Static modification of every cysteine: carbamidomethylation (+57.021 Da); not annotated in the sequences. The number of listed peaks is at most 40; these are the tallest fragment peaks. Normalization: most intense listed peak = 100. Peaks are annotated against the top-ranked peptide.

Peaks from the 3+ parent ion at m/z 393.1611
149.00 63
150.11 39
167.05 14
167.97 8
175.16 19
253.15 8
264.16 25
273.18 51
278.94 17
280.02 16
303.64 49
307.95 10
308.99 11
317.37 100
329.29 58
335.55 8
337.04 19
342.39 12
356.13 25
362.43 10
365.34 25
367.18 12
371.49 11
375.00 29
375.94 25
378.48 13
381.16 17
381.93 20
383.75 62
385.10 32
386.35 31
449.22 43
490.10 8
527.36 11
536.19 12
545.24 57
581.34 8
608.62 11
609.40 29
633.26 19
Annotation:
- y(1) +R, 175.16
- y(3) +NC, 449.22
- y(4) +S, 536.19
- y(5) +P, 633.26
- y(5)++, 317.37
- y(6)++ +D, 375.00
- b(4), 545.24
- b(4)++, 273.18
- b(6)++ +PS, 365.34
- b(4)-H2O++, 264.16
Peptide: YEHDPSNCR
P(correct): 99%
Competing matches: none found
Mods: only the fixed ones
Formula: C47H68N16O18S
Precursor error: -0.3 ppm
Explained intensity: 37%
Bonds covered: 5 of 8
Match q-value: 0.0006
Precursor neutral mass: 1176.461 Da
Residues whose order the peaks leave open: Y1-H3, N7-C8

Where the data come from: Sample from Nephila pilipes. Conditions of this sample: material: dragline silk. The protein sample was treated with trypsin for digestion. Instrument = LTQ Orbitrap. The fragment scans are low resolution (about ±0.5 m/z).